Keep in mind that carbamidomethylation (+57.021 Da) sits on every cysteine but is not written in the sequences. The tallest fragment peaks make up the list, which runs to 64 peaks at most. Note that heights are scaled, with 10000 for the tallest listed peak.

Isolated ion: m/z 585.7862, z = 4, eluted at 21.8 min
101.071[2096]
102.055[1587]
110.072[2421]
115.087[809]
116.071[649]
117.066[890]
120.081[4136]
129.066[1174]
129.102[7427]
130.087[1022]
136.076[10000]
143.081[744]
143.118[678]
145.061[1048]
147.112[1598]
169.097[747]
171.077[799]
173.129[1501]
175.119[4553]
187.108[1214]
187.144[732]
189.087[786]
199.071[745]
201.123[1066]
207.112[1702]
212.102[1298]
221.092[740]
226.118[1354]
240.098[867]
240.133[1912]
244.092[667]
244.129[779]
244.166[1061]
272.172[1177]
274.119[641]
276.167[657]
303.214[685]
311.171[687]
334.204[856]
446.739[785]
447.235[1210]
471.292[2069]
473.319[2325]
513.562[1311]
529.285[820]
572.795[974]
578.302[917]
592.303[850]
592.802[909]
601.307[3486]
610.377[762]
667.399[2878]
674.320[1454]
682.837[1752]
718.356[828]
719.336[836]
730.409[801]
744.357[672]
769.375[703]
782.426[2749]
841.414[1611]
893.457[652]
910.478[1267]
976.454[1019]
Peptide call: GSLSTDKDTAYGSFQN(deam)GHGIKR (confidence 0.99)
Monoisotopic mass: 2339.1142 Da
Precursor mass error: +0.6 ppm
Matched intensity: 61%
Source protein: Dedicator of cytokinesis protein 11 (DOCK11, Q5JSL3)
Protein's organism: Homo sapiens
Measured neutral mass: 2339.116 Da
Order not shown by the fragments: G1-S2, L3-T9, G19-I20
Matched peaks: Imm-Q (101.071); Imm-H (110.072); a2+ (117.066); Imm-F (120.081); Imm-Y (136.076); b2+ (145.061); internal ST-H2O (171.077); internal SL-CO (173.129); y1+ (175.119); internal ST (189.087); internal SL (201.123); internal YG (221.092); b3-H2O+ (240.133); internal QN(deam) (244.092); internal DK (244.129); y2+ (303.214); y6++ (334.204); y8-NH3++ (447.235); y4+ (473.319); y9++ (529.285); y10++ (572.795); y11-H2O++ (592.303); y11-H2O++ isotope (592.802); y11++ (601.307); y5+ (610.377); y6+ (667.399); y12-NH3++ (674.320); y12++ (682.837); y13++ (718.356); y7+ (782.426); y8-NH3+ (893.457); y8+ (910.478); b10+ (976.454)

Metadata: Organism of origin: Homo sapiens. Recorded for this sample: material: peripheral blood mononuclear cells; treatment: untreated control; extract: nuclear proteins; method: Q Exactive LC-MS/MS. The peptides come from proteins digested with trypsin. The experiment used HCD for fragmentation.